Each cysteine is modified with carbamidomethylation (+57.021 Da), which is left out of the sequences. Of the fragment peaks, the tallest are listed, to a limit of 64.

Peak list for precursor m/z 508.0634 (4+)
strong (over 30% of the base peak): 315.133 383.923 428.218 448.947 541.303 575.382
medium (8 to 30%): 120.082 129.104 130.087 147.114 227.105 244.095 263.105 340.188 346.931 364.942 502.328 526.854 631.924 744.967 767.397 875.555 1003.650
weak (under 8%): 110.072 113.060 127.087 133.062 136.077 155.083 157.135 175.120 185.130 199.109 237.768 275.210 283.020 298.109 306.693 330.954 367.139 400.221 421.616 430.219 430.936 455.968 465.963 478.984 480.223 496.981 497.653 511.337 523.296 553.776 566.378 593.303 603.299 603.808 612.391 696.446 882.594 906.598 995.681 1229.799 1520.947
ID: DQALLPELPGLGLRAPLKK (99%)
Mods: none
Theoretical neutral mass: 2028.2095 Da
Matched intensity: 62%
Bonds covered: 12 of 18
Protein match: Agouti-related protein (AGRP, O00253)
Residues: 35-53
Order not fixed by the main ion series: D1-Q2, G12-L17
Peak annotations: 127.087 = internal PG-CO, 129.104 = y_1-H2O, 130.087 = y_1-NH3, 147.114 = y_1, 155.083 = internal PG, 157.135 = internal AL-CO, 185.130 = internal AL, 199.109 = internal PE-CO, 227.105 = internal PE, 244.095 = b_2, 275.210 = y_2, 298.109 = b_3-NH3, 315.133 = b_3, 340.188 = internal LPE, 383.923 = y_11³⁺, 400.221 = a_4, 421.616 = y_12³⁺, 428.218 = b_4, 496.981 = y_14³⁺, 523.296 = b_5-H2O, 526.854 = y_10²⁺, 541.303 = b_5, 575.382 = y_11²⁺, 631.924 = y_12²⁺, 696.446 = y_13²⁺, 744.967 = y_14²⁺, 767.397 = b_7, 882.594 = y_8, 995.681 = y_9

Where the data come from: The sample material stems from Homo sapiens. Spectra were acquired by HCD fragmentation.